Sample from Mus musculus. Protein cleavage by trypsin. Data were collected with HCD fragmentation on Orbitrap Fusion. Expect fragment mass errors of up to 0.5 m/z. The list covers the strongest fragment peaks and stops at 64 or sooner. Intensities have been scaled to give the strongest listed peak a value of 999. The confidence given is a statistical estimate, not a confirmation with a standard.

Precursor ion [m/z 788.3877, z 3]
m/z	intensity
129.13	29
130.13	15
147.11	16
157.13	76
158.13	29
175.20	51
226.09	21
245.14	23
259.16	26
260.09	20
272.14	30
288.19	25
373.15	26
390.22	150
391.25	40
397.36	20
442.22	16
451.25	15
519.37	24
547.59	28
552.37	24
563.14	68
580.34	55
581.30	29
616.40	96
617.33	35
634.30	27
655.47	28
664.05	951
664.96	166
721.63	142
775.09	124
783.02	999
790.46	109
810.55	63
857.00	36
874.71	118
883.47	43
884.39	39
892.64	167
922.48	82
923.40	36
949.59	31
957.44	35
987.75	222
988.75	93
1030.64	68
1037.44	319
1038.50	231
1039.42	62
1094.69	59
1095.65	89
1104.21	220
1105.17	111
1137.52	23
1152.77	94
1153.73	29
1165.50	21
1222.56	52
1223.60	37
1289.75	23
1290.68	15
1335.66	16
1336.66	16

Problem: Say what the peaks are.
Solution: 129.13 is a1; 157.13 is y1-H2O; 175.20 is y1; 272.14 is y3-NH3; 390.22 is y4; 391.25 is y4 isotope; 397.36 is b7 2+; 451.25 is b3; 552.37 is a4; 580.34 is b4; 616.40 is y6; 617.33 is y6 isotope; 634.30 is b5-NH3; 664.05 is y13 2+; 721.63 is y14 2+; 810.55 is b15 2+; 857.00 is y17 2+; 874.71 is b16 2+; 892.64 is y18 2+; 922.48 is b8; 923.40 is b8 isotope; 987.75 is b18 2+; 1030.64 is y20 2+; 1037.44 is b9; 1038.50 is b9 isotope; 1094.69 is b10; 1104.21 is y21 2+; 1165.50 is b11; 1222.56 is b12; 1223.60 is b12 isotope; 1335.66 is b13; 1336.66 is b13 isotope

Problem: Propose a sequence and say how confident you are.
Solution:
- RFFEAAAEDGAGLQRQPETGGR, probability 99%

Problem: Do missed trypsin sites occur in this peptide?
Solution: No cut occurred after R1 and R15, so the count is 2.

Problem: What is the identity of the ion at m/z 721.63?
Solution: It is y14 2+ at m/z 721.63: the last 14 residues (DGAGLQRQPETGGR), charge 2+.